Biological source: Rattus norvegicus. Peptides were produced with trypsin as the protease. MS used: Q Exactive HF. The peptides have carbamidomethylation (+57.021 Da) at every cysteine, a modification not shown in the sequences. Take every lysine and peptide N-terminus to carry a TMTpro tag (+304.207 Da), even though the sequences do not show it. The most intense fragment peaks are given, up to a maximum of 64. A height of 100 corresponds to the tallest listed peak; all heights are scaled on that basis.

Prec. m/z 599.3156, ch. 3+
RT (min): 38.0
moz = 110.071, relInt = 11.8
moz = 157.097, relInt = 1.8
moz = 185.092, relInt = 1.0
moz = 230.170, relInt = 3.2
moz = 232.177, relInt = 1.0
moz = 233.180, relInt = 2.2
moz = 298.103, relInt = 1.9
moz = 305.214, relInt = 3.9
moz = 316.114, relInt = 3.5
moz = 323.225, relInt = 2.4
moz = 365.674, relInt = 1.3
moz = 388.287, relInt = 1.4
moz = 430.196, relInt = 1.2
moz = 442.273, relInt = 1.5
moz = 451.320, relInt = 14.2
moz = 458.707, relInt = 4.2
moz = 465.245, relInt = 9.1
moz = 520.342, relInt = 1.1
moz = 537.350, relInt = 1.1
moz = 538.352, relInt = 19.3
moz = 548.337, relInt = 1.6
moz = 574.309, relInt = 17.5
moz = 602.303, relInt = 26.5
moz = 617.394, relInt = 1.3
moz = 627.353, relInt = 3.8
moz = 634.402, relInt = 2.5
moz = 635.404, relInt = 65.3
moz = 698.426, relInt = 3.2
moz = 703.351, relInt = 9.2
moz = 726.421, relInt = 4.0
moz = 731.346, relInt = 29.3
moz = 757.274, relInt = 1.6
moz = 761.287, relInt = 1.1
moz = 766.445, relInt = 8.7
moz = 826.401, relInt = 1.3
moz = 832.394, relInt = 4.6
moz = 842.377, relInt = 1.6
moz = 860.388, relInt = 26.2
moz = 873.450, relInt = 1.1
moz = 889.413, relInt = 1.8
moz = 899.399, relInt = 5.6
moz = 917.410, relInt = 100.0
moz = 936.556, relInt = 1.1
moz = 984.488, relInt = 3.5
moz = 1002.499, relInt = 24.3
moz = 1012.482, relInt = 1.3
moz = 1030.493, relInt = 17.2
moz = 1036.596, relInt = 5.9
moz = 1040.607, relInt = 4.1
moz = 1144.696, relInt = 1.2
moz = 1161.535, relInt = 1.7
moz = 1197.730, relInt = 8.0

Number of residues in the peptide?
The peptide has 10 residues.

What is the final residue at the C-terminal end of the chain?
It is lysine (K).

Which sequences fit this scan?
CHEEGLMPSK
Confidence in the match: 0.99

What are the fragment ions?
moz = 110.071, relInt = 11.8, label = imm(H)
moz = 157.097, relInt = 1.8, label = internal PS-CO
moz = 185.092, relInt = 1.0, label = internal PS
moz = 230.170, relInt = 3.2, label = unassigned
moz = 232.177, relInt = 1.0, label = unassigned
moz = 233.180, relInt = 2.2, label = unassigned
moz = 298.103, relInt = 1.9, label = internal EEG-H2O
moz = 305.214, relInt = 3.9, label = cleaved tag
moz = 316.114, relInt = 3.5, label = internal EEG
moz = 323.225, relInt = 2.4, label = unassigned
moz = 365.674, relInt = 1.3, label = unassigned
moz = 388.287, relInt = 1.4, label = unassigned
moz = 430.196, relInt = 1.2, label = unassigned
moz = 442.273, relInt = 1.5, label = unassigned
moz = 451.320, relInt = 14.2, label = y1
moz = 458.707, relInt = 4.2, label = unassigned
moz = 465.245, relInt = 9.1, label = b1
moz = 520.342, relInt = 1.1, label = y2-H2O
moz = 537.350, relInt = 1.1, label = unassigned
moz = 538.352, relInt = 19.3, label = y2
moz = 548.337, relInt = 1.6, label = unassigned
moz = 574.309, relInt = 17.5, label = a2
moz = 602.303, relInt = 26.5, label = b2
moz = 617.394, relInt = 1.3, label = y3-H2O
moz = 627.353, relInt = 3.8, label = unassigned
moz = 634.402, relInt = 2.5, label = unassigned
moz = 635.404, relInt = 65.3, label = y3
moz = 698.426, relInt = 3.2, label = unassigned
moz = 703.351, relInt = 9.2, label = a3
moz = 726.421, relInt = 4.0, label = unassigned
moz = 731.346, relInt = 29.3, label = b3
moz = 757.274, relInt = 1.6, label = unassigned
moz = 761.287, relInt = 1.1, label = unassigned
moz = 766.445, relInt = 8.7, label = y4
moz = 826.401, relInt = 1.3, label = unassigned
moz = 832.394, relInt = 4.6, label = a4
moz = 842.377, relInt = 1.6, label = b4-H2O
moz = 860.388, relInt = 26.2, label = b4
moz = 873.450, relInt = 1.1, label = unassigned
moz = 889.413, relInt = 1.8, label = a5
moz = 899.399, relInt = 5.6, label = b5-H2O
moz = 917.410, relInt = 100.0, label = b5
moz = 936.556, relInt = 1.1, label = y6
moz = 984.488, relInt = 3.5, label = unassigned
moz = 1002.499, relInt = 24.3, label = a6
moz = 1012.482, relInt = 1.3, label = b6-H2O
moz = 1030.493, relInt = 17.2, label = b6
moz = 1036.596, relInt = 5.9, label = unassigned
moz = 1040.607, relInt = 4.1, label = unassigned
moz = 1144.696, relInt = 1.2, label = unassigned
moz = 1161.535, relInt = 1.7, label = b7
moz = 1197.730, relInt = 8.0, label = unassigned

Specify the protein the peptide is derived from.
Laminin subunit beta-2 (Lamb2, P15800), residues 752 to 761.

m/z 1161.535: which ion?
It is b7 at m/z 1161.535: the first 7 residues (CHEEGLM), charge 1+.